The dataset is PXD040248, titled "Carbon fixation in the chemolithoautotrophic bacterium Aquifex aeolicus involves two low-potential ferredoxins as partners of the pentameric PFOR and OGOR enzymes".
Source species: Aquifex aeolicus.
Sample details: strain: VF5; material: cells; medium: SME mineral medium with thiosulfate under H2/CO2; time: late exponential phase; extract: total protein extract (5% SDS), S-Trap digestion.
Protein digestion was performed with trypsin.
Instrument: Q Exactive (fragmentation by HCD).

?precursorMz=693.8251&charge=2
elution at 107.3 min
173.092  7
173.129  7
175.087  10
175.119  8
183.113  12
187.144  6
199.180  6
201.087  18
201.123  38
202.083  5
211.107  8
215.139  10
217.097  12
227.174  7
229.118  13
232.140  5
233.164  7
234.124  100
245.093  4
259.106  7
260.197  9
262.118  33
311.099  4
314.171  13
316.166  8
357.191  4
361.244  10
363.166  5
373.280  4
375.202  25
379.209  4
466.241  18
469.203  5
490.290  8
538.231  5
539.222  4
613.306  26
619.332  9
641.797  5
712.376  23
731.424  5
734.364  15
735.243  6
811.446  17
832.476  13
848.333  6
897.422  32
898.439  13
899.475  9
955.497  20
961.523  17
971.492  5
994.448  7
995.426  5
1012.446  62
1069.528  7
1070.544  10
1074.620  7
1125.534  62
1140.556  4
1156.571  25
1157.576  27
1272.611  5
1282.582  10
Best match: NFLDYDEETIK
Chance of being right: 0.99
Runners-up: none in contention
Elemental formula: C62H91N13O23 | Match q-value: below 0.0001 | From protein: Transcriptional regulator (TetR/AcrR family) (acrR2, O67927) | Stretches of unproven order: I10-K11
Assigned peaks:
173.092  7 "unassigned"
173.129  7 "unassigned"
175.087  10 "unassigned"
175.119  8 "unassigned"
183.113  12 "unassigned"
187.144  6 "int TI-28"
199.180  6 "unassigned"
201.087  18 "unassigned"
201.123  38 "unassigned"
202.083  5 "unassigned"
211.107  8 "unassigned"
215.139  10 "int TI"
217.097  12 "unassigned"
227.174  7 "unassigned"
229.118  13 "unassigned"
232.140  5 "unassigned"
233.164  7 "unassigned"
234.124  100 "a2"
245.093  4 "b2-17"
259.106  7 "unassigned"
260.197  9 "y2"
262.118  33 "b2"
311.099  4 "unassigned"
314.171  13 "unassigned"
316.166  8 "unassigned"
357.191  4 "b3-18"
361.244  10 "y3"
363.166  5 "unassigned"
373.280  4 "unassigned"
375.202  25 "b3"
379.209  4 "unassigned"
466.241  18 "unassigned"
469.203  5 "unassigned"
490.290  8 "y4"
538.231  5 "unassigned"
539.222  4 "unassigned"
613.306  26 "unassigned"
619.332  9 "y5"
641.797  5 "unassigned"
712.376  23 "unassigned"
731.424  5 "unassigned"
734.364  15 "y6"
735.243  6 "unassigned"
811.446  17 "unassigned"
832.476  13 "unassigned"
848.333  6 "unassigned"
897.422  32 "y7"
898.439  13 "unassigned"
899.475  9 "unassigned"
955.497  20 "unassigned"
961.523  17 "unassigned"
971.492  5 "unassigned"
994.448  7 "y8-18"
995.426  5 "y8-17"
1012.446  62 "y8"
1069.528  7 "unassigned"
1070.544  10 "unassigned"
1074.620  7 "unassigned"
1125.534  62 "y9"
1140.556  4 "unassigned"
1156.571  25 "unassigned"
1157.576  27 "unassigned"
1272.611  5 "y10"
1282.582  10 "unassigned"
Further peaks fit a co-eluting peptide: EVSNGSVVFSFGR/2 at m/z 692.84, with y1 175.119, b2 229.118, y2 232.140, y3 379.209, y4 466.241, y6 712.376, y7 811.446, y9 955.497, y11 1156.571